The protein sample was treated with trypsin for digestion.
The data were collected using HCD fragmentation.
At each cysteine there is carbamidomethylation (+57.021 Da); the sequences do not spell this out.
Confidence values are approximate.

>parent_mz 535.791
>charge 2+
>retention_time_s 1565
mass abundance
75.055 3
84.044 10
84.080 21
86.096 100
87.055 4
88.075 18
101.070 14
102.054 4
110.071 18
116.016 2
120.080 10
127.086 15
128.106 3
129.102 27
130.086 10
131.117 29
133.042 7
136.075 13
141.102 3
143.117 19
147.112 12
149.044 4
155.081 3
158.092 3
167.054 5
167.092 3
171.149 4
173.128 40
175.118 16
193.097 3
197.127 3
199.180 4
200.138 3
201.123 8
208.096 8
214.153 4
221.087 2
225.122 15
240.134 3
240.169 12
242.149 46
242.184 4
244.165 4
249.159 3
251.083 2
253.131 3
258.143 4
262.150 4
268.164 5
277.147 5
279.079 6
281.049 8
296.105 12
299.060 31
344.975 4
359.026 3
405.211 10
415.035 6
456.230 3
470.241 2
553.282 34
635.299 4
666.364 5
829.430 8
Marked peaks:
mz,ion
84.04,Imm-Q-NH3
86.10,Imm-L/I
101.07,Imm-Q
110.07,Imm-H
127.09,internal PG-CO
136.08,Imm-Y
155.08,internal PG
158.09,y1-NH3+
175.12,y1+
214.15,a2+
225.12,b2-NH3+
242.15,b2+
268.16,internal LPG
277.15,y5++
405.21,b3+
456.23,y4+
470.24,y8-H2O++
553.28,y5+
666.36,y6+
829.43,y7+
Ranked matches:
1. LQYLPGSHR, probability 98%
Modified residues: none
Calculated monoisotopic mass: 1069.5669 Da
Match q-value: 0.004
Cleavage: one end was not made by the enzyme